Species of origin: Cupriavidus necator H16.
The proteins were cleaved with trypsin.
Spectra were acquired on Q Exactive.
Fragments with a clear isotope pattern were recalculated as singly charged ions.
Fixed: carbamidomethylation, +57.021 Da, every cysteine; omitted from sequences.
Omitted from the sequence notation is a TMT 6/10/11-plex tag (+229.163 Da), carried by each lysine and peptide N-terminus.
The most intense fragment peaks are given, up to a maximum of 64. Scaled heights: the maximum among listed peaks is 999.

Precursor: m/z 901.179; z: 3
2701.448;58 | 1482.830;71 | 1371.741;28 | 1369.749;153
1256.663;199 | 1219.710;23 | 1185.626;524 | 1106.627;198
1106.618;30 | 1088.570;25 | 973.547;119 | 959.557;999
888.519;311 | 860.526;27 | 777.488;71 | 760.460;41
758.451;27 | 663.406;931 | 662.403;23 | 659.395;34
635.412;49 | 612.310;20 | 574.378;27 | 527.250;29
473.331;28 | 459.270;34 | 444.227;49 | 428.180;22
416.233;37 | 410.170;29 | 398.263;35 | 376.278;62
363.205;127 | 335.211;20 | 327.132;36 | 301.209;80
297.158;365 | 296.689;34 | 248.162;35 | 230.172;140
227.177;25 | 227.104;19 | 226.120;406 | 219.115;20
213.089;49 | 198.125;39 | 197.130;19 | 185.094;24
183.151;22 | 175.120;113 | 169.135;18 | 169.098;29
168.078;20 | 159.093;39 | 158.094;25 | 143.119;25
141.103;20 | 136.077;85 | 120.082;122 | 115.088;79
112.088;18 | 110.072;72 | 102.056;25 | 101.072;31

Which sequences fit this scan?
APPPAPQAFLIIAPDNTVTVAVNR (prob. 95%)

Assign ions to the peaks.
175.120 y1 +R | 459.270 y4 +AVN | 659.395 y6 +TV | 758.451 y7 +V | 973.547 y9 +NT | 1088.570 y10 +D | 1185.626 y11 +P | 1256.663 y12 +A | 1369.749 y13 +I | 1482.830 y14 +I | 301.209 b1 +A | 398.263 b2 +P | 663.406 b5 +PPA | 760.460 b6 +P | 888.519 b7 +Q | 959.557 b8 +A | 1106.618 b9 +F | 1219.710 b10 +L | 158.094 y1-NH3 | 635.412 a5 | 860.526 a7 | 141.103 internal PA-CO | 169.098 internal PA | 185.094 internal PD-CO | 198.125 internal PQ-CO | 213.089 internal PD | 219.115 internal AF | 226.120 internal PQ | 227.177 internal LI | 297.158 internal APQ | 327.132 internal PDN | 363.205 internal PPPA | 428.180 internal PDNT | 444.227 internal PQAF | 527.250 internal PDNTV | 101.072 Q immonium | 112.088 R-NH3 immonium | 120.082 F immonium | 230.172 cleaved tag

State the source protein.
Aerobic-type carbon monoxide dehydrogenase homolog, large subunit (coxL2, Q0KDS2), residues 63 to 86.